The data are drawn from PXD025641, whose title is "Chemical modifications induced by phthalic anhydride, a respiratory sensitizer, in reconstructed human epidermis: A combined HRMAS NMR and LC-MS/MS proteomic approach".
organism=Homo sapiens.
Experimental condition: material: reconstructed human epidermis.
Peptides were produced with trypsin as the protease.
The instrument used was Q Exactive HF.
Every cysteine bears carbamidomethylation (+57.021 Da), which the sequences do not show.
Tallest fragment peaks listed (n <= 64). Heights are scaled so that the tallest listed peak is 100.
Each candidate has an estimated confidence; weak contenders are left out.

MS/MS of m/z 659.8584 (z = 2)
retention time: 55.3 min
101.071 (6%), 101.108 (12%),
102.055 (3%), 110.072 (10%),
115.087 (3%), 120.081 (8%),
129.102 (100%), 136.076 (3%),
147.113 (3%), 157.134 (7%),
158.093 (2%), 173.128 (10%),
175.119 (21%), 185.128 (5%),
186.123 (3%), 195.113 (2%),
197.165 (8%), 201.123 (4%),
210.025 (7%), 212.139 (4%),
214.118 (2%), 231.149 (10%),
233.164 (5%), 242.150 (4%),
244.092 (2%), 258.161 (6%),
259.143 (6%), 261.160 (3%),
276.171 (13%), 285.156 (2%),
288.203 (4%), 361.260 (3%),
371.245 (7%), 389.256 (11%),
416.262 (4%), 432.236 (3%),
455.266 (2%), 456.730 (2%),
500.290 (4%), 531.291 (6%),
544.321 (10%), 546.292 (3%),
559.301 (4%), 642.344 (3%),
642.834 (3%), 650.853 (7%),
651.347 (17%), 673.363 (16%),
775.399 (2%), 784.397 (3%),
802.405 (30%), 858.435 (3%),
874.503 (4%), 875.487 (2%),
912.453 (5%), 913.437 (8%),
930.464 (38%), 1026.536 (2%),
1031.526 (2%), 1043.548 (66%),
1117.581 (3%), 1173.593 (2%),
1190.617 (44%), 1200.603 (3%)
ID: KFLQEEQQLR
How sure: high
Modifications: none; Molecular formula: C58H95N17O18; Theoretical neutral mass: 1317.7041 Da; Mass error: -1.4 ppm; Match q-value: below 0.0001; Organism: Homo sapiens; Order taken from the database: none
Peaks accounted for:
101.071 (6%) imm(Q), 101.108 (12%) a1,
102.055 (3%) imm(E), 110.072 (10%) ?,
115.087 (3%) ?, 120.081 (8%) imm(F),
129.102 (100%) ?, 136.076 (3%) ?,
147.113 (3%) ?, 157.134 (7%) ?,
158.093 (2%) y1-17, 173.128 (10%) ?,
175.119 (21%) y1, 185.128 (5%) ?,
186.123 (3%) ?, 195.113 (2%) ?,
197.165 (8%) ?, 201.123 (4%) ?,
210.025 (7%) ?, 212.139 (4%) ?,
214.118 (2%) ?, 231.149 (10%) ?,
233.164 (5%) int. FL-28, 242.150 (4%) int. LQ,
244.092 (2%) ?, 258.161 (6%) b2-18,
259.143 (6%) b2-17, 261.160 (3%) int. FL,
276.171 (13%) b2, 285.156 (2%) ?,
288.203 (4%) y2, 361.260 (3%) a3,
371.245 (7%) b3-18, 389.256 (11%) b3,
416.262 (4%) y3, 432.236 (3%) ?,
455.266 (2%) ?, 456.730 (2%) y7-18(2+),
500.290 (4%) b4-17, 531.291 (6%) ?,
544.321 (10%) y4, 546.292 (3%) ?,
559.301 (4%) ?, 642.344 (3%) ?,
642.834 (3%) ?, 650.853 (7%) parent-18(2+),
651.347 (17%) parent-17(2+), 673.363 (16%) y5,
775.399 (2%) b6, 784.397 (3%) y6-18,
802.405 (30%) y6, 858.435 (3%) ?,
874.503 (4%) ?, 875.487 (2%) ?,
912.453 (5%) y7-18, 913.437 (8%) y7-17,
930.464 (38%) y7, 1026.536 (2%) ?,
1031.526 (2%) b8, 1043.548 (66%) y8,
1117.581 (3%) ?, 1173.593 (2%) y9-17,
1190.617 (44%) y9, 1200.603 (3%) ?